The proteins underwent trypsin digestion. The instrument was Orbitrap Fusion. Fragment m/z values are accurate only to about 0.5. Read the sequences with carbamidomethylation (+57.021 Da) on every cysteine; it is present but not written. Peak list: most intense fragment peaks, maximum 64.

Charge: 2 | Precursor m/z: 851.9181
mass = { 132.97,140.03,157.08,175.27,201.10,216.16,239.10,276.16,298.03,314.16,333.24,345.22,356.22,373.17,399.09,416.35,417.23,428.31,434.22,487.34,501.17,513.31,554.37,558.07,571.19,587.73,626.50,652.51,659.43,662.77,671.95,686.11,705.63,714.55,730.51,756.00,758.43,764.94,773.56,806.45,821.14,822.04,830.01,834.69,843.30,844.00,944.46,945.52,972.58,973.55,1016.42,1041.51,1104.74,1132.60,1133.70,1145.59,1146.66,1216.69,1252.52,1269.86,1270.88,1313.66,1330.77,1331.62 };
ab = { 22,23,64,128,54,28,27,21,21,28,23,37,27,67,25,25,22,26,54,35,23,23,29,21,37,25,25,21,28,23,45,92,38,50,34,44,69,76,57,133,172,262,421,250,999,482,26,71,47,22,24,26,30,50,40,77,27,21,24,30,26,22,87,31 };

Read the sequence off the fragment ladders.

The precursor sits at m/z 851.9181 with charge 2+, so the neutral mass is 1701.822 Da.

Starting from water plus a proton (19.018), the y series reads from the C-terminus:
y1 175.27: +156.25 = R
y2 276.16: +100.89 = T
y3 333.24: +57.08 = G
y4 434.22: +100.98 = T
y? 945.52: +511.30 = unidentified residues
y? 1145.59: +200.07 = possibly A + E, or L/I + S, or T + V
y? 1216.69: +71.10 = A
y? 1330.77: +114.08 = N
Whole peptide (MH+) minus the last y ion: 372.06 = maybe W + W

From the N-terminus, the b series, with one proton (1.007) as its origin:
b? 373.17: +372.16 = maybe W + W
b? 487.34: +114.17 = N
b? 659.43: +172.09 = possibly A + T, or D + G
b? 758.43: +99.00 = V
b? 972.58: +214.15 = possibly D + V, or L/I + T
b? 1132.60: +160.02 = C(+57.02)

The complement of y 1145.59 lies 101.18 from b 659.43: T
The complement of y 434.22 lies 137.02 from b 1132.60: H

What the steps support is <372.16>NATV<214.15>CHTGTR; they leave the rest open.

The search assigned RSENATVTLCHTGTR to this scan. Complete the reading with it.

RSE accounts for the 372.16 gap (calc. 372.176).
TL accounts for the 214.15 gap (calc. 214.132).
The whole peptide comes to 1701.822 Da, against 1701.822 measured.

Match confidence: 99%
Fragment annotation:
157.08 y1-H2O
175.27 y1
216.16 a2
276.16 y2
333.24 y3
345.22 a3
356.22 b3-NH3
373.17 b3
416.35 y4-H2O
434.22 y4
487.34 b4
554.37 y5-NH3
659.43 b6
686.11 b12(2+)
758.43 b7
843.30 prec-H2O(2+)
945.52 y8
972.58 b9
973.55 b9+i
1132.60 b10
1133.70 b10+i
1145.59 y10
1146.66 y10+i
1216.69 y11
1313.66 y12-NH3
1330.77 y12
1331.62 y12+i